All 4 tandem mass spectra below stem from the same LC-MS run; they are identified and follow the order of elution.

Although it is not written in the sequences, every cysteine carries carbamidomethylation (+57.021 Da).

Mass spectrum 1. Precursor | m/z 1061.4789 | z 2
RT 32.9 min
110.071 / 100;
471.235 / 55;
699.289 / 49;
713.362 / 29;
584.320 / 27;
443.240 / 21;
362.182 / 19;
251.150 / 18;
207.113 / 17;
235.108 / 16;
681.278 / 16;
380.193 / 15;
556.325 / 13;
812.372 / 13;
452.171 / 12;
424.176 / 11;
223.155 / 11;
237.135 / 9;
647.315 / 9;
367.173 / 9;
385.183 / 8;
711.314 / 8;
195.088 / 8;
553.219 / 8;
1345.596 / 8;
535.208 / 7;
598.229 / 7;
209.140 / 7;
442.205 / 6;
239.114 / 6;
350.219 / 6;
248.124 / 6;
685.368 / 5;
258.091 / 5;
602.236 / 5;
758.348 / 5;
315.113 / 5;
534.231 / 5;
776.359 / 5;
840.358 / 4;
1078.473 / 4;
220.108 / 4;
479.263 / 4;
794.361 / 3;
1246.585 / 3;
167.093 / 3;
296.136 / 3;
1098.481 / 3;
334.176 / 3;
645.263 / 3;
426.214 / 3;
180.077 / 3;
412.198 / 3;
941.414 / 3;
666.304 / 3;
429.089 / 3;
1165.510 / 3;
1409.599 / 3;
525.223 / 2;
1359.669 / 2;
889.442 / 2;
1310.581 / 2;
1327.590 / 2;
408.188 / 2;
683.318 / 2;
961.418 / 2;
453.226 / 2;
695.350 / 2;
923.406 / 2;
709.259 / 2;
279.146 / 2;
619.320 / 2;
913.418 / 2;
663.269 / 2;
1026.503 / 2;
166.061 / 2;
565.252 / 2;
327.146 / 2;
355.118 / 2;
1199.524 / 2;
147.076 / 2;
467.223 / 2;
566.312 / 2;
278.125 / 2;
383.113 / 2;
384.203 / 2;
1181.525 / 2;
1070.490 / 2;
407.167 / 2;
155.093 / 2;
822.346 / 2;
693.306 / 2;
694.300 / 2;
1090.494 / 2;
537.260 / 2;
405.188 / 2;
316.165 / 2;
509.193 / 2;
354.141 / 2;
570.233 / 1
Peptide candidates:
1. SFVHLEPM[Oxidation]SHELPCGHTQ (confidence 99%)
Neutral mass: 2120.943 Da
Peak identities: 110.071 = immonium H, 471.235 = b4, 699.289 = y6, 713.362 = b6, 584.320 = b5, 443.240 = a4, 362.182 = HLE-H2O internal, 251.150 = HL internal, 207.113 = a2, 235.108 = b2, 681.278 = y6-H2O, 380.193 = HLE internal, 556.325 = a5, 812.372 = y7, 452.171 = PCGH internal, 223.155 = HL-CO internal, 237.135 = VH internal, 367.173 = y3-H2O, 385.183 = y3, 711.314 = PM[Oxidation]SHEL internal, 195.088 = GH internal, 553.219 = PCGHT internal, 1345.596 = y12-CH4SO, 598.229 = PM[Oxidation]SHE internal, 209.140 = VH-CO internal, 442.205 = y4, 239.114 = HT internal, 350.219 = VHL internal, 248.124 = y2, 685.368 = a6, 258.091 = PC internal, 602.236 = y5, 315.113 = PCG internal, 1078.473 = y9, 479.263 = VHLE internal, 794.361 = y7-H2O, 1246.585 = b11-CH4SO, 167.093 = GH-CO internal, 296.136 = GHT internal, 334.176 = b3, 941.414 = y8, 1165.510 = y10, 1409.599 = y12, 1359.669 = b12-CH4SO, 1310.581 = b11, 453.226 = b4-H2O, 695.350 = b6-H2O, 923.406 = y8-H2O, 355.118 = CGH internal, 147.076 = y1, 467.223 = SHEL internal, 566.312 = b5-H2O, 278.125 = GHT-H2O internal, 384.203 = FVH internal, 316.165 = b3-H2O, 354.141 = SHE internal

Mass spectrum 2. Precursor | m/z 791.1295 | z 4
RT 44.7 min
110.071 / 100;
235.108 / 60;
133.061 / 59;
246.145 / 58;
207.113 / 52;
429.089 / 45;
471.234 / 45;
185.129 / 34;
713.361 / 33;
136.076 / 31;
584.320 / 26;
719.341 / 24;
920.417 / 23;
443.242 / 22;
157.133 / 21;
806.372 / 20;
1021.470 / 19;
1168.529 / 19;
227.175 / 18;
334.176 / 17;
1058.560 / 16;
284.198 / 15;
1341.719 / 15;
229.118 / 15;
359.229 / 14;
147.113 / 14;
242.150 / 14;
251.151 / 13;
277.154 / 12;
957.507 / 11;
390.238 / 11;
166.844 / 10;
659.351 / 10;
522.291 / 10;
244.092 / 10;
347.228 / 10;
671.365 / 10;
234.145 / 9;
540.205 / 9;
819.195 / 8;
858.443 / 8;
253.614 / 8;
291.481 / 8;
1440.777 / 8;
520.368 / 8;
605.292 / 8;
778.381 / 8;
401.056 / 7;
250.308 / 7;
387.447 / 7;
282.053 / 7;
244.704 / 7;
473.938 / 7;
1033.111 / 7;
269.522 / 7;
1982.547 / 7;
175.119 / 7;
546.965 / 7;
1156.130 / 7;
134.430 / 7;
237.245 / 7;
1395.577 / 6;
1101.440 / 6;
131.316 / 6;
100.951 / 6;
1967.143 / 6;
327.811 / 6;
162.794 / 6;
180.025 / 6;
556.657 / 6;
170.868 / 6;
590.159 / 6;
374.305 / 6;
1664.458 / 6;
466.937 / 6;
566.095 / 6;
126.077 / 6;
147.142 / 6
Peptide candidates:
1. SFVHLEPM[Oxidation]SHELPCGHTQTVQAHYILN (confidence 99%)
Neutral mass: 3160.489 Da
Peak identities: 110.071 = immonium H, 235.108 = b2, 133.061 = y1, 246.145 = y2, 207.113 = a2, 471.234 = b4, 713.361 = b6, 136.076 = immonium Y, 584.320 = b5, 443.242 = a4, 227.175 = IL internal, 334.176 = b3, 1058.560 = y9, 229.118 = y2-NH3, 359.229 = y3, 251.151 = HL internal, 277.154 = YI internal, 957.507 = y8, 390.238 = YIL internal, 659.351 = y5, 522.291 = y4, 858.443 = y7

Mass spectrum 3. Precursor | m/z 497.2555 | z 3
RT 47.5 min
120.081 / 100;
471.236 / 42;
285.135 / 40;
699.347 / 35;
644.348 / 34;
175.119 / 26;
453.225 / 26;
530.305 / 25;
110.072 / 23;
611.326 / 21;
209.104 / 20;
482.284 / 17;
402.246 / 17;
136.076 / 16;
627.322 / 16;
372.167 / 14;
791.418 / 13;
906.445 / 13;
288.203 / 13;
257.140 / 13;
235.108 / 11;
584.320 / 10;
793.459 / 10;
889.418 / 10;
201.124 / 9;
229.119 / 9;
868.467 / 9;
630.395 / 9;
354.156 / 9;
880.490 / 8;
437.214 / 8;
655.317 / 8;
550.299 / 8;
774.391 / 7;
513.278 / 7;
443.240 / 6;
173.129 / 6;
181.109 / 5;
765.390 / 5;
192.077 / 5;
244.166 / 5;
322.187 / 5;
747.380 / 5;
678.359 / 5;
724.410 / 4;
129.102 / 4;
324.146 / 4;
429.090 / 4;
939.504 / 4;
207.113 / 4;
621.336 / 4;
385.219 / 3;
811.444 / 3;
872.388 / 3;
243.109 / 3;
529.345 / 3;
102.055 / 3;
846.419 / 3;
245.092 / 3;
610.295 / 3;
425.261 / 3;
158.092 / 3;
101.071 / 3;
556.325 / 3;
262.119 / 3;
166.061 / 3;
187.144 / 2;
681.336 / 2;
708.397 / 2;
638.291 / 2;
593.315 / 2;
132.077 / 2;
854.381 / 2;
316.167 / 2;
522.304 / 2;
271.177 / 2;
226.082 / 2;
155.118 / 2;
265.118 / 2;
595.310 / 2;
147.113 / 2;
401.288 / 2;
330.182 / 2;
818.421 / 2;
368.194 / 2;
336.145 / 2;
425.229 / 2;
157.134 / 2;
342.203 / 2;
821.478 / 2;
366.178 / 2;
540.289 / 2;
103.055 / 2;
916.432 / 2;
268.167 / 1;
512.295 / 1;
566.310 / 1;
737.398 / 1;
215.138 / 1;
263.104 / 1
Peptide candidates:
1. HFSVIDFNQNIR (confidence 99%)
Neutral mass: 1488.745 Da
Peak identities: 120.081 = immonium F, 471.236 = b4, 285.135 = b2, 699.347 = b6, 644.348 = y5, 175.119 = y1, 453.225 = b4-H2O, 530.305 = y4, 110.072 = immonium H, 402.246 = y3, 627.322 = y5-NH3, 372.167 = b3, 791.418 = y6, 906.445 = y7, 288.203 = y2, 257.140 = a2, 235.108 = FS internal, 584.320 = b5, 889.418 = y7-NH3, 201.124 = ID-CO internal, 229.119 = ID internal, 354.156 = b3-H2O, 774.391 = y6-NH3, 513.278 = y4-NH3, 443.240 = a4, 207.113 = FS-CO internal, 385.219 = y3-NH3, 243.109 = NQ internal, 846.419 = b7, 158.092 = y1-NH3, 101.071 = immonium Q, 556.325 = a5, 262.119 = FN internal, 681.336 = b6-H2O, 271.177 = y2-NH3, 818.421 = a7, 512.295 = y4-H2O, 566.310 = b5-H2O, 263.104 = DF internal

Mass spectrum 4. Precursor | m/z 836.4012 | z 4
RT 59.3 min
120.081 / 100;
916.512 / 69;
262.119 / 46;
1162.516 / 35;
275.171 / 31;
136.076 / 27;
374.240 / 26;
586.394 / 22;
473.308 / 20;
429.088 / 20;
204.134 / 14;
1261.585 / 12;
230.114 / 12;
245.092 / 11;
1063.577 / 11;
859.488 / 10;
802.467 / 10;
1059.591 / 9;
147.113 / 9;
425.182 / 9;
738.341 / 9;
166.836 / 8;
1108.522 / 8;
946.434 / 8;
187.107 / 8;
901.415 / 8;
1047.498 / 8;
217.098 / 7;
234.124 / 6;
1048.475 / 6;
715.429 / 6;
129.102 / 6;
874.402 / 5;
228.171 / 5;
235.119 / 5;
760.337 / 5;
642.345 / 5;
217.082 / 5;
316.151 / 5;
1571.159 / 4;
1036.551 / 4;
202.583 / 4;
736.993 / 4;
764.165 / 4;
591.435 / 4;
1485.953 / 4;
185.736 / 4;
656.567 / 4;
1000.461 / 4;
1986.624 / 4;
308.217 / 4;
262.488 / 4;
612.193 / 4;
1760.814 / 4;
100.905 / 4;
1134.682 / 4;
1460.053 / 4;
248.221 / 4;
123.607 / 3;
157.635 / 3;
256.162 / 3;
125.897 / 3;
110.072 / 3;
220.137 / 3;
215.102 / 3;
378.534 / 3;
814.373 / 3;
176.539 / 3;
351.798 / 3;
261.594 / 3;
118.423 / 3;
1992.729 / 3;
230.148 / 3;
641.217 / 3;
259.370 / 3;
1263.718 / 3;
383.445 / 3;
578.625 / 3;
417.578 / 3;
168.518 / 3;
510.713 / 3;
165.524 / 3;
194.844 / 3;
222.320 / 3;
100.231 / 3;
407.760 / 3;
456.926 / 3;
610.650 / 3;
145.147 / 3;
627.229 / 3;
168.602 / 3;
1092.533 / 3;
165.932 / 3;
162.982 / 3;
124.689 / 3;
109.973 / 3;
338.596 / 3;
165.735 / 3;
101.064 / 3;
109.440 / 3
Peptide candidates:
1. FNYPHTSVTDVTQNNFHNYFGGSEIVVAGK (confidence 99%)
Neutral mass: 3341.576 Da
Peak identities: 120.081 = immonium F, 916.512 = y10, 262.119 = b2, 1162.516 = b10, 275.171 = y3, 136.076 = immonium Y, 374.240 = y4, 586.394 = y6, 473.308 = y5, 204.134 = y2, 1261.585 = b11, 230.114 = TQ internal, 245.092 = b2-NH3, 1063.577 = y11, 859.488 = y9, 802.467 = y8, 147.113 = y1, 425.182 = b3, 946.434 = b8, 187.107 = y2-NH3, 1047.498 = b9, 234.124 = a2, 715.429 = y7, 129.102 = y1-H2O, 235.119 = PH internal, 760.337 = b6, 217.082 = TD internal, 316.151 = VTD internal, 110.072 = immonium H, 215.102 = DV internal

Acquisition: This one is from Homo sapiens. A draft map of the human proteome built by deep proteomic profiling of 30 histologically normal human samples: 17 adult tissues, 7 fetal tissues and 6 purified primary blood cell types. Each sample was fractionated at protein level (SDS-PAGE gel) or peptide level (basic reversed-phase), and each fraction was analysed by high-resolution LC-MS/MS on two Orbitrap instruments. Experimental condition: clinical group: histologically normal; time: adult; material: monocytes; extract: SDS-PAGE gel protein fractionation; method: gel fractionation, LTQ Orbitrap Velos; fraction: 22. The method of fragmentation was HCD.